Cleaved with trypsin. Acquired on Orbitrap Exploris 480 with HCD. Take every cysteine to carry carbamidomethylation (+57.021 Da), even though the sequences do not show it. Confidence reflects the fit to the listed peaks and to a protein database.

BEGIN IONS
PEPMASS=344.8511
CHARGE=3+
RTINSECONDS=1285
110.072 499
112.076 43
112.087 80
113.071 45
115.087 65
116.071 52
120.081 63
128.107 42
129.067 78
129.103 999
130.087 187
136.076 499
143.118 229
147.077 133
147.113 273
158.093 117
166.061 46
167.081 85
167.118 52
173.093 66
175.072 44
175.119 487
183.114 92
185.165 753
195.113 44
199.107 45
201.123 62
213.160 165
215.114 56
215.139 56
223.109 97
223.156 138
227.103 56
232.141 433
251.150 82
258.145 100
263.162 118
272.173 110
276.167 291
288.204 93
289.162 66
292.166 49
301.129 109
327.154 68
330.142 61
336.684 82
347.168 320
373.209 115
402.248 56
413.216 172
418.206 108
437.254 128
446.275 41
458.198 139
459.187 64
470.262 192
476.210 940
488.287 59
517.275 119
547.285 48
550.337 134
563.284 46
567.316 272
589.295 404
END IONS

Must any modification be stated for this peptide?
No.

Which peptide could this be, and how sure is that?
SSYKPPPEK
Confidence: secure, 99%

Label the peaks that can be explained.
129.103 is y1-18; 130.087 is y1-17; 136.076 is Imm-Y; 147.077 is a2; 147.113 is y1; 175.072 is b2; 258.145 is y2-18; 373.209 is y3; 470.262 is y4; 563.284 is b5; 567.316 is y5

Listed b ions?
b2 and b5.

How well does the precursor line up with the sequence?
The error is +2.6 ppm relative to the theoretical m/z of 344.8502.

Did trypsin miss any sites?
None.